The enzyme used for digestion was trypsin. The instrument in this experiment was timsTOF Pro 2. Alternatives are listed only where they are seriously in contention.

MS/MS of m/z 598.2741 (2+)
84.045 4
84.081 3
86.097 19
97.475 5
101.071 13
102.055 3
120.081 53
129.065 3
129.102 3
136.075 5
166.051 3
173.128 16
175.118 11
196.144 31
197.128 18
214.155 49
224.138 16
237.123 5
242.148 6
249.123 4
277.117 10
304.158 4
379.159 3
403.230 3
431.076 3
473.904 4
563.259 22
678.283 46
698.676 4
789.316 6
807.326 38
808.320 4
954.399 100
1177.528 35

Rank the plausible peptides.
QIFEDC[Carbamidomethyl]VER (prob. 99%)

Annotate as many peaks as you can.
y7 954.399
imm F 120.081
a2 214.155
y5 678.283
y6 807.326
y4 563.259
imm L/I 86.097
b2-H2O 224.138
a1 101.071
y1 175.118
internal-FE 277.117
b2 242.148
y6-H2O 789.316
y2 304.158
imm E-H2O 84.045
internal-FE-CO 249.123
y3 403.230
imm E 102.055

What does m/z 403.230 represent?
At m/z 403.230 the ion is y3, which denotes the last 3 residues (VER), charge 1+.